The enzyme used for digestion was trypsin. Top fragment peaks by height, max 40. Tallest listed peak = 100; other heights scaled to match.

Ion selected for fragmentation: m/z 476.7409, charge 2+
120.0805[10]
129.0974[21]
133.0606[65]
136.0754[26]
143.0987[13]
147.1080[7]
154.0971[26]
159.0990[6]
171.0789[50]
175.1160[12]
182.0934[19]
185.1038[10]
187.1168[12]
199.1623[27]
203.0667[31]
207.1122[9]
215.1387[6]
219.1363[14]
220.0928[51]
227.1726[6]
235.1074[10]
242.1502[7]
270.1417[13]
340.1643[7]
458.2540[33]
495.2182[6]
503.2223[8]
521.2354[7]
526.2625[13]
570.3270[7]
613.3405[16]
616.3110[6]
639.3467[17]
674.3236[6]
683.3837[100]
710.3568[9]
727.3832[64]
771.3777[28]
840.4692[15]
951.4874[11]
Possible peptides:
  YAGQTIVSN: 99%
Elemental formula: C41H65N11O15; Calculated mass: 951.4662 Da; Mass error: +1.1 ppm; Cleavages seen: 4 of 8; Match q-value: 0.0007; Precursor neutral mass: 951.467 Da; Peptide ends: one end was not made by the enzyme; Order not shown by the fragments: Y1-A2, G3-T5, I6-V7
Matched peaks:
133.0606 y1
220.0928 y2
235.1074 b2
521.2354 b5
203.0667 y2-NH3
503.2223 b5-H2O
616.3110 b6-H2O
207.1122 a2
136.0754 immonium Y